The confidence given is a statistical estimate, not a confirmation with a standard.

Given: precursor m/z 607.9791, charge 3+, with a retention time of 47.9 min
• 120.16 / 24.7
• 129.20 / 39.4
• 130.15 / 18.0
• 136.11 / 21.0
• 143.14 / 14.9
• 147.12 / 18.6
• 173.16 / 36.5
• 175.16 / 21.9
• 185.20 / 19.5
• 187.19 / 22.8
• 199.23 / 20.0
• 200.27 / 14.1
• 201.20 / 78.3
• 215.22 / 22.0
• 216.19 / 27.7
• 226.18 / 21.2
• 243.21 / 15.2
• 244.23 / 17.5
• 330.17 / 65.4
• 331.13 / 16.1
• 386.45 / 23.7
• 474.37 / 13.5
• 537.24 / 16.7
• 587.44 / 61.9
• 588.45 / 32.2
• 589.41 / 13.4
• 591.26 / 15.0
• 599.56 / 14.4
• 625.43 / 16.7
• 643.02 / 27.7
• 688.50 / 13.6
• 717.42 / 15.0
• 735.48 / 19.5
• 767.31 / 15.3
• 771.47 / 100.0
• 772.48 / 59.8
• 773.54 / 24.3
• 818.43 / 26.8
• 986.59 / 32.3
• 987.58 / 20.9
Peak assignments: y1 (175.16), y4 (474.37), y6 (717.42), y9 (986.59), b1 (244.23), a1 (216.19), y7 or b6-H2O (818.43), y9 isotope (987.58)
Best hit: [Carbamidomethyl]-WIDLHNPATNEVVTR
ID confidence: 40%

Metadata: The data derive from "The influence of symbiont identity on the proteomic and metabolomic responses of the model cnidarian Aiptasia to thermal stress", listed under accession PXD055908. The sample analysed here came from Exaiptasia diaphana. Recorded for this sample: material: host tissue fraction (symbionts removed). The peptides result from digestion with trypsin. MS instrument: Orbitrap Fusion Lumos | fragmentation: HCD. Fragment tolerance: 0.5 m/z.